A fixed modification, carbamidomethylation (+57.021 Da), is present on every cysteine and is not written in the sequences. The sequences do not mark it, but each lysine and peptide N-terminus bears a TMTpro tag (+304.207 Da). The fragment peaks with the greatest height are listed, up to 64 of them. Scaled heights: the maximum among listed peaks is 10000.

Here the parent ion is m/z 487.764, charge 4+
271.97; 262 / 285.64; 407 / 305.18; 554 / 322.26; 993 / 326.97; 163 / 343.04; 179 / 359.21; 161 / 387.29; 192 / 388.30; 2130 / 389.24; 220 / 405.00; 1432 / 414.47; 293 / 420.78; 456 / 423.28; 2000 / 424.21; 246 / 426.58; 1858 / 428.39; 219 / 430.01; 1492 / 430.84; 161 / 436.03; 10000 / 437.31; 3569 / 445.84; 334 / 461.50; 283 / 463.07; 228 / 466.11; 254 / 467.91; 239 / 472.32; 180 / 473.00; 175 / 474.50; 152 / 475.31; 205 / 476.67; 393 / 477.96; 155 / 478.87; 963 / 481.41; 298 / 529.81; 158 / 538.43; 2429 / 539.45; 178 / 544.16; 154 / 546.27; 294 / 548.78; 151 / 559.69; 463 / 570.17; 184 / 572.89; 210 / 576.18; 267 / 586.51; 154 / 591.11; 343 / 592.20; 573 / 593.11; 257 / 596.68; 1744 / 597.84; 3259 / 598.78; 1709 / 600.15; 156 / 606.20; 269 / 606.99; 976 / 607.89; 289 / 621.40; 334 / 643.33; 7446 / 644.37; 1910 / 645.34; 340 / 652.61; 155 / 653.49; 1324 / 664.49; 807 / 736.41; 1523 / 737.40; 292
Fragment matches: y4 at 546.27, y5 at 643.33, y5(2+) at 322.26, y6(2+) at 538.43, y7(2+) at 606.99, y7(3+) at 405.00, y8(2+) at 664.49, b3 at 621.40, b4 at 736.41, b5(2+) at 437.31, b6(2+) at 653.49, b6(3+) at 436.03, b2-18 at 475.31, y5 iso1 at 644.37, b4 iso1 at 737.40
Proposed peptide: STQDHKPCNPR (0.99)
Mods: only the fixed ones
Molecular formula: C69[13C]14H136N22[15N]4O25S
Theoretical neutral mass: 1947.0242 Da
Intensity explained: 57%
Bond coverage: 5 of 10
Source protein: Protein phosphatase 1B (PPM1B, O75688)
Residues: 165-175
Observed mass: 1947.027 Da
Cleavage: one end was not made by the enzyme
Order not fixed by the main ion series: S1-Q3, C8-R11

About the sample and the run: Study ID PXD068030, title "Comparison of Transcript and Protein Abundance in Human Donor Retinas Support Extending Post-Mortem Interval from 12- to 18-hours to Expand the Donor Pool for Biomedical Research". Sample origin: Homo sapiens. Experimental condition: material: retina (macular punch inferior to fovea); mixed in multiplex: post-mortem interval 12 h and 18 h, 7 donors; fraction: high pH fraction 22% acetonitrile. The digesting enzyme was trypsin. Note that the data were acquired on Orbitrap Eclipse with CID fragmentation. The fragment scans are low resolution (about ±0.5 m/z).